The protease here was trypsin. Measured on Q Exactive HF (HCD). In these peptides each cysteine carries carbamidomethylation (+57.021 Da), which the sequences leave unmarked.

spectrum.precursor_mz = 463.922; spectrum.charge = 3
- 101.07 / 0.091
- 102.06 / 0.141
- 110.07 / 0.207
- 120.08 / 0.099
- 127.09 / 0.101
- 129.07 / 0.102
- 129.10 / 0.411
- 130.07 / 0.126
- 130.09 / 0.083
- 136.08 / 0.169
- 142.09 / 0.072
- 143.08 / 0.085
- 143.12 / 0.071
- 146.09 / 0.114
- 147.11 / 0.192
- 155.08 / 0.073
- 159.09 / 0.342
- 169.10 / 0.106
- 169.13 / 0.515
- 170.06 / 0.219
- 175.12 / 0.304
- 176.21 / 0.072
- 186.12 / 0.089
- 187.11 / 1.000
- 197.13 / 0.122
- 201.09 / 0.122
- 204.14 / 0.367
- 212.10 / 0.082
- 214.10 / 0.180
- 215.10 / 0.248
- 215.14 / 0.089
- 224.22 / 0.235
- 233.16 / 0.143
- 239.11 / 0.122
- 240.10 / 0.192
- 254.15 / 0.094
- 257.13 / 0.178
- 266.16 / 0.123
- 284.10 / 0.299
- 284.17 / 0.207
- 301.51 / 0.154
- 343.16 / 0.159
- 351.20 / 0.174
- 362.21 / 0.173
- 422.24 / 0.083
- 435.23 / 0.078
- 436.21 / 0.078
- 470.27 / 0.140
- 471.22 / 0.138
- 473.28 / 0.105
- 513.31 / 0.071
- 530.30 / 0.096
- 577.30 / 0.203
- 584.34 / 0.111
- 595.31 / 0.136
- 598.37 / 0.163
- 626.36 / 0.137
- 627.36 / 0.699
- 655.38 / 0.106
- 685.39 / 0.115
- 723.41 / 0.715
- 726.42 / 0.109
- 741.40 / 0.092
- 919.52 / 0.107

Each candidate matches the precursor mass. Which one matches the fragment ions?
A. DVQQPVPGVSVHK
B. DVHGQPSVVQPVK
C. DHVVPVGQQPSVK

Select A (DVQQPVPGVSVHK). b and y ions matched to peaks: 10 for A, 2 for B and 2 for C.

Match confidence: 99%
Interpreted peaks: 147.11 [y1 +K]; 284.17 [y2 +H]; 470.27 [y4 +SV]; 626.36 [y6 +GV]; 723.41 [y7 +P]; 362.21 [y7 2+]; 919.52 [y9 +PV]; 215.10 [b2 +DV]; 343.16 [b3 +Q]; 471.22 [b4 +Q]; 129.10 [y1-H2O]; 130.09 [y1-NH3]; 266.16 [y2-H2O]; 187.11 [a2]; 254.15 [int VPG]; 351.20 [int PVPG]; 422.24 [int QPVP]; 577.30 [int PGVSVH]; 101.07 [imm Q]; 110.07 [imm H]